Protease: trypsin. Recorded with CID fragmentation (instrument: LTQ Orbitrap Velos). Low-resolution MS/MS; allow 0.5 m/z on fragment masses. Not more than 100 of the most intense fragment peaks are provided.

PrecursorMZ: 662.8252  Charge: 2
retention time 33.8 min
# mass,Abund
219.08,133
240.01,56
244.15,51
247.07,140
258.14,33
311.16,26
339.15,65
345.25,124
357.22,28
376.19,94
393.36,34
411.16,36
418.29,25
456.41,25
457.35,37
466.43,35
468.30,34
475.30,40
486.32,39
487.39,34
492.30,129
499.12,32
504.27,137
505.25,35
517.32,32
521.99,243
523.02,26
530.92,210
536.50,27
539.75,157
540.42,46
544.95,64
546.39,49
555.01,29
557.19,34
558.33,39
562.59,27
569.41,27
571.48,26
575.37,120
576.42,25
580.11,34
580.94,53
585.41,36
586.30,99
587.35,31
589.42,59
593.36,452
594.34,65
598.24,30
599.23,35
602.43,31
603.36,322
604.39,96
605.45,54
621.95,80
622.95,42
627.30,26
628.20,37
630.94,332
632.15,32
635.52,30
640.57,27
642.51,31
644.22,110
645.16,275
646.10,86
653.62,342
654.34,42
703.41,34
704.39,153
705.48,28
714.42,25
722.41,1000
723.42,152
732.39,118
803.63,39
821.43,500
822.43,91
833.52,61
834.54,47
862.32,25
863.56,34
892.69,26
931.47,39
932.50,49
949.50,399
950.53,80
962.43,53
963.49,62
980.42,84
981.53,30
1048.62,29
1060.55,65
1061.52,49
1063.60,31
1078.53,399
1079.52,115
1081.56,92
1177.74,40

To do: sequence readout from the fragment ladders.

Precursor m/z 662.8252 at 2+ works out to 1323.636 Da neutral mass.

Here is the y series, read from the C-terminus and starting from water plus a proton (19.018):
y2 244.15: +225.13 = maybe K/Q + P; order not shown
y3 345.25: +101.10 = T
y4 492.30: +147.05 = a gap consistent with F, or M(+15.99)
y5 593.36: +101.06 = T
y6 722.41: +129.05 = E
y7 821.43: +99.02 = V
y8 949.50: +128.07 = K/Q
y9 1078.53: +129.03 = E
From the final y ion to the whole peptide (MH+): 246.11 = maybe D + M, or F + V, or M(+15.99) + V; order not shown

b ladder from the N-terminus, baseline proton = 1.007:
b2 247.07: +246.06 = maybe D + M, or F + V, or M(+15.99) + V; order not shown
b3 376.19: +129.12 = E
b4 504.27: +128.08 = K/Q
b5 603.36: +99.09 = V
b6 732.39: +129.03 = E
b7 833.52: +101.13 = T
b8 980.42: +146.90 = a gap consistent with F, or M(+15.99)
b9 1081.56: +101.14 = T
Whole peptide (MH+, less water) minus the last b ion: 225.07 = maybe K/Q + P; order not shown

Together the steps give {246.06}E(K/Q)VET{146.90}T{225.13}, with each open stretch written as its mass.

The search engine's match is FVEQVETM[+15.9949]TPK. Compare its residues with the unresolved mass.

246.06 Da is FV, whose residues add up to 246.137.
146.90 Da is M[+15.9949], whose residues add up to 147.035.
225.13 Da is PK, whose residues add up to 225.148.
Calculated mass 1323.638 Da; observed 1323.636 Da.

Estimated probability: 99%
Peak labels: 219.08 is a2, 244.15 is y2, 247.07 is b2, 345.25 is y3, 376.19 is b3, 486.32 is b4-H2O, 492.30 is y4, 504.27 is b4, 505.25 is b4 M+1, 530.92 is y9-H2O++, 539.75 is y9++, 575.37 is a5 or y5-H2O, 585.41 is b5-H2O, 586.30 is b5-NH3, 587.35 is b5-NH3 M+1, 593.36 is y5, 594.34 is y5 M+1, 603.36 is b5, 604.39 is b5 M+1, 653.62 is parent-H2O++, 704.39 is y6-H2O or a6, 714.42 is b6-H2O, 722.41 is y6, 723.42 is y6 M+1, 732.39 is b6, 821.43 is y7, 822.43 is y7 M+1, 833.52 is b7, 931.47 is y8-H2O, 932.50 is y8-NH3, 949.50 is y8, 950.53 is y8 M+1, 962.43 is b8-H2O, 963.49 is b8-NH3, 980.42 is b8, 981.53 is b8 M+1, 1060.55 is y9-H2O, 1063.60 is b9-H2O, 1078.53 is y9, 1079.52 is y9 M+1, 1081.56 is b9